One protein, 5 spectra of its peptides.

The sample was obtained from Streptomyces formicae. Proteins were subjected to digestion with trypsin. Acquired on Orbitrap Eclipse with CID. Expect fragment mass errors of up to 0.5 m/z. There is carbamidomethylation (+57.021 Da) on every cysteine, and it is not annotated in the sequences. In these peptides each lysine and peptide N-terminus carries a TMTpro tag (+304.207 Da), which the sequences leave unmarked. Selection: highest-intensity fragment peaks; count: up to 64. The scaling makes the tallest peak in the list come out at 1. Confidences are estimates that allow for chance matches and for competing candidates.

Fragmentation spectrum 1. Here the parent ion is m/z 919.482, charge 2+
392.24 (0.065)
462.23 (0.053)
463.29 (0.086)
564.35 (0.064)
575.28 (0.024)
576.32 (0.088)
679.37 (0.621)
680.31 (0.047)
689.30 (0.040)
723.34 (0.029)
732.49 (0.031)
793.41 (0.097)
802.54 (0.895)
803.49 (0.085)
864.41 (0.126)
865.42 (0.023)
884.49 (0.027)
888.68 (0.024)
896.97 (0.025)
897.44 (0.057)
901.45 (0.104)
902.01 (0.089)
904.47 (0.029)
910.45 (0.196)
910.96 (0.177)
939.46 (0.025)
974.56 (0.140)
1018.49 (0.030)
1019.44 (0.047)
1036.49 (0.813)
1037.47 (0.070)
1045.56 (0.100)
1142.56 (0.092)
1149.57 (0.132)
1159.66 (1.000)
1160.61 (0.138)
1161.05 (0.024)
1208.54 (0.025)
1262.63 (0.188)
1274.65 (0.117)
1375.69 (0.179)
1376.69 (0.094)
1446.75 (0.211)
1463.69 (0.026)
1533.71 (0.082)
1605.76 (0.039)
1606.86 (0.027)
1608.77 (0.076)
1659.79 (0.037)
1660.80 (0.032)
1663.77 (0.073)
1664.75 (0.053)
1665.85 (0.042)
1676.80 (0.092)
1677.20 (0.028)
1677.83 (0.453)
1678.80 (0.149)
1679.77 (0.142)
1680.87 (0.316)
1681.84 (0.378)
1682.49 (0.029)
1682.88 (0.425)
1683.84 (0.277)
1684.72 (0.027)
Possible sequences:
1. SATDNAGDLINSLSR | near certain
Assignments: {"y4": 462.23, "y5": 576.32, "y6": 689.30, "y7": 802.54, "y9": 974.56, "y10": 1045.56, "y11": 1159.66, "y12": 1274.65, "y13": 1375.69, "y14": 1446.75, "b1": 392.24, "b2": 463.29, "b3": 564.35, "b4": 679.37, "b5": 793.41, "b6": 864.41, "b8": 1036.49, "b9": 1149.57, "b10": 1262.63, "b12": 1463.69, "b14": 1663.77, "y11-NH3": 1142.56, "b7-NH3": 904.47, "b8-H2O": 1018.49, "b8-NH3": 1019.44, "parent-H2O++": 910.45, "b4 13C": 680.31, "y7 13C": 803.49, "b6 13C": 865.42, "b8 13C": 1037.47, "y11 13C": 1160.61, "b14 13C": 1664.75}

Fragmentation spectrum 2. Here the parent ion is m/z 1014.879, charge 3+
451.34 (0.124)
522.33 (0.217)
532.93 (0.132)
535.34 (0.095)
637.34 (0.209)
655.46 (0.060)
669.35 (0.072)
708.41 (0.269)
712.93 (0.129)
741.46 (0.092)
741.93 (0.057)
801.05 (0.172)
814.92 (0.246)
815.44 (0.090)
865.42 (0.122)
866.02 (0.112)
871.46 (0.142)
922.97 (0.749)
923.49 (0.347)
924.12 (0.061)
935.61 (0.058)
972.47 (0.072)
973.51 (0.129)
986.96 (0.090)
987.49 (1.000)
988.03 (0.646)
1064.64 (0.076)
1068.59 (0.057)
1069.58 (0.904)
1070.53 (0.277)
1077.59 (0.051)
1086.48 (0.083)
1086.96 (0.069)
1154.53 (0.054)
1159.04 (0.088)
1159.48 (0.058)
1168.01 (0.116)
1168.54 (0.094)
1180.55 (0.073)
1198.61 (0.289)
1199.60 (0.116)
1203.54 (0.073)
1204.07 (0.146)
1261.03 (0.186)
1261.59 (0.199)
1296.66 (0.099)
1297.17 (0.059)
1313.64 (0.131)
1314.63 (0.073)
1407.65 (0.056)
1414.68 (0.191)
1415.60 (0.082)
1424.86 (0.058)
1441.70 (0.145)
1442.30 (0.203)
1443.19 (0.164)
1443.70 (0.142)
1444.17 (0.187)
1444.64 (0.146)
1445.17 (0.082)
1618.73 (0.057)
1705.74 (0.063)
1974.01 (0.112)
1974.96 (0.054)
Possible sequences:
1. KVVESWSGFTDEPTYADAK | near certain
Assignments: {"y1": 451.34, "y2": 522.33, "y3": 637.34, "y4": 708.41, "y5": 871.46, "y6": 972.47, "y7": 1069.58, "y7++": 535.34, "y8": 1198.61, "y9": 1313.64, "y10": 1414.68, "y12": 1618.73, "y13": 1705.74, "b3": 935.61, "b4": 1064.64, "b4++": 532.93, "b6++": 669.35, "b7": 1424.86, "b7++": 712.93, "b8++": 741.46, "b9++": 814.92, "b10++": 865.42, "b11++": 922.97, "b12": 1974.01, "b12++": 987.49, "b14++": 1086.48, "b15++": 1168.01, "b16++": 1204.07, "b17++": 1261.59, "b18++": 1296.66, "y8-H2O": 1180.55, "y12-H2O++": 801.05, "b14-H2O++": 1077.59, "b15-H2O++": 1159.04, "y7 13C": 1070.53, "y8 13C": 1199.60, "y9 13C": 1314.63, "y10 13C": 1415.60, "b12 13C": 1974.96}

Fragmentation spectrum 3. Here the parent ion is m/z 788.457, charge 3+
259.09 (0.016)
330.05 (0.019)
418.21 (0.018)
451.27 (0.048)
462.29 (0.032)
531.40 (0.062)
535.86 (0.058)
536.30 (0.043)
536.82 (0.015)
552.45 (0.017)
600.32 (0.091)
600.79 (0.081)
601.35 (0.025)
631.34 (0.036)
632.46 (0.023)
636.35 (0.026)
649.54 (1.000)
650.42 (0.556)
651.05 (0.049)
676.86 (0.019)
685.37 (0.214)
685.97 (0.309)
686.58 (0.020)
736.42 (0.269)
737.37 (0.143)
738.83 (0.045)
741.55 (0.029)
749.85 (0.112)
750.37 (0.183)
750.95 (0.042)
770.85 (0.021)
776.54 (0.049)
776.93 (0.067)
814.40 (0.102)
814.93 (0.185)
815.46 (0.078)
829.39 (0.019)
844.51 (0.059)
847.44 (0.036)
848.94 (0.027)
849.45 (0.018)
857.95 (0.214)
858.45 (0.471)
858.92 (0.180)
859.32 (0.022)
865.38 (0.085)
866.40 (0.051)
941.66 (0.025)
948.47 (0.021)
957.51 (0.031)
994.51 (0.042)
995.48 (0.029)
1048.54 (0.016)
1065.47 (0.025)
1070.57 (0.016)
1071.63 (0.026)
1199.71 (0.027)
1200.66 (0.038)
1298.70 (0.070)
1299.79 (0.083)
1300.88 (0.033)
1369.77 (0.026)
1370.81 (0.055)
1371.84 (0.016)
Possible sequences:
1. LLPLSLEEVAEESPTK | near certain
Assignments: {"y1": 451.27, "y3": 649.54, "y4": 736.42, "y5": 865.38, "y6": 994.51, "y7": 1065.47, "b2": 531.40, "b4": 741.55, "b6": 941.66, "b8": 1199.71, "b8++": 600.79, "b9": 1298.70, "b10": 1369.77, "b10++": 685.37, "b11++": 750.37, "b12++": 814.93, "b13++": 858.45, "y3-H2O": 631.34, "y5-H2O": 847.44, "b13-H2O++": 848.94, "y3 13C": 650.42, "y4 13C": 737.37, "y5 13C": 866.40, "y6 13C": 995.48}

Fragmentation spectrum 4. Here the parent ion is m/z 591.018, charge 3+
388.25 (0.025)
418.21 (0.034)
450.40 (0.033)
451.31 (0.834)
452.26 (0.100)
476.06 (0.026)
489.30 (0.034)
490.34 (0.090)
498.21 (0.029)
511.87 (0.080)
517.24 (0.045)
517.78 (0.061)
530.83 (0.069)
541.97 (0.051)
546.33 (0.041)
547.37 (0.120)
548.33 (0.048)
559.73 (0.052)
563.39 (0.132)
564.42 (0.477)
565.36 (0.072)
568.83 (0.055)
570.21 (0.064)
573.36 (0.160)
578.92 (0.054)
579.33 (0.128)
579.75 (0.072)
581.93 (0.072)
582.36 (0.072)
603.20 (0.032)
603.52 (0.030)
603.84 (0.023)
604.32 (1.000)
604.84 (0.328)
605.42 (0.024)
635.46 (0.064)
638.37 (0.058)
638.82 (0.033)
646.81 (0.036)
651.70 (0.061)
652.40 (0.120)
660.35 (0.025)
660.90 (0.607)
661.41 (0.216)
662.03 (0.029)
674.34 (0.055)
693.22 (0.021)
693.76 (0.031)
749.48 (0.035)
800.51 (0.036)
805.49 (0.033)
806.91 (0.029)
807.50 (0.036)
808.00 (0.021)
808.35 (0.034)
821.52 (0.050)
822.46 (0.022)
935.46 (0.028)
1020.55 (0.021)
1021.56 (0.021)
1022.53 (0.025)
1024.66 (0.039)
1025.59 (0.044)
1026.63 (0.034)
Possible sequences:
1. GLAGAFNSNAIK | near certain
Assignments: {"y1": 451.31, "y2": 564.42, "y3": 635.46, "y4": 749.48, "b4": 603.52, "b5": 674.34, "b6": 821.52, "b7": 935.46, "b8": 1022.53, "b8++": 511.87, "b10++": 604.32, "b11++": 660.90, "y2-NH3": 547.37, "y1 13C": 452.26, "y2-NH3 13C": 548.33, "y2 13C": 565.36, "b6 13C": 822.46}

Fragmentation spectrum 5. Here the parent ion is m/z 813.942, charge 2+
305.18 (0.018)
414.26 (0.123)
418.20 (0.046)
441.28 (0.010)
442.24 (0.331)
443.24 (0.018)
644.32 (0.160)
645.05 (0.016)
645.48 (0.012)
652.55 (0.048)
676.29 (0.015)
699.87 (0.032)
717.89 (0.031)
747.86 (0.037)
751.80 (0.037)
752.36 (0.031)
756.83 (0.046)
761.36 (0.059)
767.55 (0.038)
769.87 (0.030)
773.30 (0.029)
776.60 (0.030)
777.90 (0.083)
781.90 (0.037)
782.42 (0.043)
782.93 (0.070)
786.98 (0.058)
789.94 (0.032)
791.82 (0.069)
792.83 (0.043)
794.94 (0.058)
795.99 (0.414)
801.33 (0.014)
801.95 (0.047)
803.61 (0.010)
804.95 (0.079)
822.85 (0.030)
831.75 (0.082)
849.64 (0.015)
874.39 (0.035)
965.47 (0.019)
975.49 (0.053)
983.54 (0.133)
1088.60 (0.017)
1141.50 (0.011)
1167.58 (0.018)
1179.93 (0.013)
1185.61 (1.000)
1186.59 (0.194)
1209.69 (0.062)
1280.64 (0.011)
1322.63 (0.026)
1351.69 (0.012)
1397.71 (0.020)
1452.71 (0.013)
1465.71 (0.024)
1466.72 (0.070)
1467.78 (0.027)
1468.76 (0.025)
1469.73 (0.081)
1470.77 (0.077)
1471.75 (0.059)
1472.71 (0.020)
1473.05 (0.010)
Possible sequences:
1. HPLTTEPEAATR | near certain
Assignments: {"y4": 418.20, "y6": 644.32, "y7": 773.30, "y8": 874.39, "y9": 975.49, "y11": 1185.61, "b1": 442.24, "b3": 652.55, "b6": 983.54, "b8": 1209.69, "b9": 1280.64, "b10": 1351.69, "y11-H2O": 1167.58, "a1": 414.26, "parent-H2O++": 804.95, "b1 13C": 443.24, "y11 13C": 1186.59}

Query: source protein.
ATP synthase gamma chain (atpG, A0A291QG19).

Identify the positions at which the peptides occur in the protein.
HPLTTEPEAATR (65-76), GLAGAFNSNAIK (87-98), KVVESWSGFTDEPTYADAK (133-151), LLPLSLEEVAEESPTK (193-208), SATDNAGDLINSLSR (258-272).

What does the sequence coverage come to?
Of the 305 residues in the protein, the peptides cover 74, or 24%.